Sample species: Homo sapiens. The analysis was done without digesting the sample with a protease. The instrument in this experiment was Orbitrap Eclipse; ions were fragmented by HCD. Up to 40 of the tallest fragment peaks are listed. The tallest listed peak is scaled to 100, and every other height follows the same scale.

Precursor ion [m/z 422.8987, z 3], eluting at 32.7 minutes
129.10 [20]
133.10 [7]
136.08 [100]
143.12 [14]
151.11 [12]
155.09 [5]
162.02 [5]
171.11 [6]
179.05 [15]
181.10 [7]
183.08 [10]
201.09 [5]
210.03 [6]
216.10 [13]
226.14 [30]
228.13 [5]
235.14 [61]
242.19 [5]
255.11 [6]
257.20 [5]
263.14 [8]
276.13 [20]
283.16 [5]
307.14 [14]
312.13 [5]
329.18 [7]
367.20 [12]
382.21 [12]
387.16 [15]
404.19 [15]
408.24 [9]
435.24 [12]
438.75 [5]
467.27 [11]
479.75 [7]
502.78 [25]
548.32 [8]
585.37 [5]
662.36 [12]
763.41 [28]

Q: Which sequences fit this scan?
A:
1. YVAGITNLKKC[+57.0215]: 99%

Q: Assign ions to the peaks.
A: 136.08 = imm. Y | 143.12 = int(VA-CO) | 171.11 = int(VA) | 179.05 = y1+ | 216.10 = int(TN) | 228.13 = int(NL) | 235.14 = a2+ | 242.19 = int(LK) | 257.20 = int(KK) | 263.14 = b2+ | 307.14 = y2+ | 329.18 = int(ITN) | 382.21 = y6++ | 435.24 = y3+ | 438.75 = y7++ | 467.27 = y8++ | 502.78 = y9++ | 548.32 = y4+ | 662.36 = y5+ | 763.41 = y6+

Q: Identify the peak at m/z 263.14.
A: Peak at m/z 263.14, assigned b2+: the first 2 residues (YV), charge 1+.

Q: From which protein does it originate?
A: Lactotransferrin (LTF, P02788), residues 686 to 696.

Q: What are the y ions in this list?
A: y1, y2, y3, y4, y5, y6, y7, y8 and y9.

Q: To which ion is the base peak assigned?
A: m/z 136.08 is imm. Y: the immonium ion of tyrosine.